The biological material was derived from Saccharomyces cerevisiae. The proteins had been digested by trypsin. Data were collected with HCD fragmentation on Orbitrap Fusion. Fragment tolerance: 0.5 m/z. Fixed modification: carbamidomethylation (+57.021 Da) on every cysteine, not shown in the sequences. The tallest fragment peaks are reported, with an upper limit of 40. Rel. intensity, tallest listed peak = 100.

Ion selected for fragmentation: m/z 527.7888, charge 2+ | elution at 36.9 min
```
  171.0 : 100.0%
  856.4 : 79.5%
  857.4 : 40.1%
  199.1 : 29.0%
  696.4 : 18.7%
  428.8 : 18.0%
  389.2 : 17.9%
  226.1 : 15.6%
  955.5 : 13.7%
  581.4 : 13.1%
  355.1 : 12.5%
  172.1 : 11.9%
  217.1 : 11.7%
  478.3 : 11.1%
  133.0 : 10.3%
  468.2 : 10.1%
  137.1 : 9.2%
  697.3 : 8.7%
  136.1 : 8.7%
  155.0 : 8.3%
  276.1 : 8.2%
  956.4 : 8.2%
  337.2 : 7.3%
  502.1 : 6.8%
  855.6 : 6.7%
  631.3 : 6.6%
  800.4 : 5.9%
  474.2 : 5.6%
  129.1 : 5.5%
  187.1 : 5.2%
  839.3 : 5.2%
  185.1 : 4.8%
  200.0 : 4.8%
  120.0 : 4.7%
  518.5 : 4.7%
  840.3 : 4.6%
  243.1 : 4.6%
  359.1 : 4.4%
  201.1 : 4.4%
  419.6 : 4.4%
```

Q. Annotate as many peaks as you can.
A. y1 +K(+8.01) at 155.0, y2 +A at 226.1, y3 +E at 355.1, y4 +I at 468.2, y5 +L at 581.4, y6 +D at 696.4, y7 +C at 856.4, y7²⁺ at 428.8, y8 +V at 955.5, y8²⁺ at 478.3, b2 +VV at 199.1, b3 +C at 359.1, b4 +D at 474.2, y1-H2O at 137.1, y3-H2O at 337.2, y7-NH3 at 839.3, y7-H2O²⁺ at 419.6, a2 at 171.0, y6 isotope at 697.3, y7 isotope at 857.4, y8 isotope at 956.4

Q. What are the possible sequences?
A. VVCDLIEAK(+8.01) (almost certain)

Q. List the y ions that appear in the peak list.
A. y1, y2, y3, y4, y5, y6, y7 and y8.

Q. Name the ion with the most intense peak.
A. m/z 171.0 is a2: the first 2 residues (VV), charge 1+, minus CO.